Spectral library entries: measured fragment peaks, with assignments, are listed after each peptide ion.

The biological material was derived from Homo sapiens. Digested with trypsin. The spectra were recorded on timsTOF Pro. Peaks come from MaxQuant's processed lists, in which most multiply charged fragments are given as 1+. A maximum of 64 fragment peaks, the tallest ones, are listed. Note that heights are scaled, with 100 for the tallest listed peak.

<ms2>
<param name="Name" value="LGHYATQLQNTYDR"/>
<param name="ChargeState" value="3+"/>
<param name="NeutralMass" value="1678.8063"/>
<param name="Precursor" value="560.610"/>
<mz>290.143 301.087 308.169 313.153 321.464 340.166 341.841 355.666 372.196 374.175 390.160 398.211 398.678 410.849 420.218 425.231 445.233 453.207 472.236 484.732 491.904 502.729 509.211 528.253 531.263 532.242 581.285 596.303 622.302 624.310 626.308 635.320 640.290 643.322 651.277 655.301 660.353 668.301 693.819 725.390 728.369 736.331 753.353 755.851 771.387 779.344 789.308 796.369 797.358 798.375 807.346 830.460 867.455 872.480 874.412 876.408 877.500 884.464 901.483 904.413 909.445 988.547 1020.481 1031.465</mz>
<y>17.14 10.33 4.92 9.09 4.23 5.76 3.88 8.12 10.94 5.90 11.04 9.89 7.55 12.83 10.06 7.56 9.97 20.13 11.85 6.73 6.38 4.57 4.23 9.63 8.67 6.30 6.80 5.69 8.45 14.23 12.23 14.76 6.66 14.17 33.33 6.80 21.09 100.00 5.83 4.58 7.06 20.51 17.92 8.75 56.93 32.71 6.73 31.30 14.72 6.81 10.55 6.16 11.73 3.95 5.48 4.99 4.16 12.22 4.50 5.41 30.13 4.50 3.88 4.29</y>
<label>"y2+" "" "b3+" "b6-H2O++" "" "" "" "" "" "" "" "" "y6++" "" "" "" "" "y3+" "" "" "" "" "" "" "" "" "" "y10-H2O++" "" "" "" "" "" "b6+" "y5-NH3+" "" "" "y5+" "" "" "" "" "b13++" "" "b7+" "y6-NH3+" "" "y6+" "" "" "" "" "" "" "" "" "" "b8+" "" "" "y7+" "" "y8-NH3+" ""</label>
</ms2>
ID confidence: almost certain, 99%

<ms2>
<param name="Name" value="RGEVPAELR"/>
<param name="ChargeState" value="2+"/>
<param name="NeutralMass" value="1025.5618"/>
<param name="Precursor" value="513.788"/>
<mz>288.202 322.152 326.141 343.172 358.208 375.234 399.210 412.221 424.230 427.189 442.246 453.749 462.752 466.734 471.756 484.247 490.260 492.775 504.257 582.339 585.338 586.341 603.346 611.340 655.306 670.333 684.406 704.397 711.380 714.381 722.359 723.342 739.377 824.467 841.455 852.453 870.478 967.535 1009.539 1026.570</mz>
<y>7.45 1.22 2.38 2.28 1.63 4.01 2.40 8.75 1.56 1.16 3.59 1.29 1.10 1.22 3.14 1.10 3.10 1.15 1.01 1.80 1.22 1.32 9.29 2.20 1.35 1.19 4.03 17.21 8.83 1.83 3.64 1.97 11.21 4.46 14.38 5.98 3.34 1.17 20.58 100.00</y>
<label>"y2+" "" "b3-NH3+" "b3+" "" "" "" "" "b4-H2O+" "" "b4+" "" "" "" "" "" "" "" "" "" "y5+" "" "" "" "" "" "y6+" "" "a7+" "" "b7-NH3+" "" "b7+" "a8+" "" "b8+" "y8+" "" "" "prec+"</label>
</ms2>
ID confidence: almost certain, 99%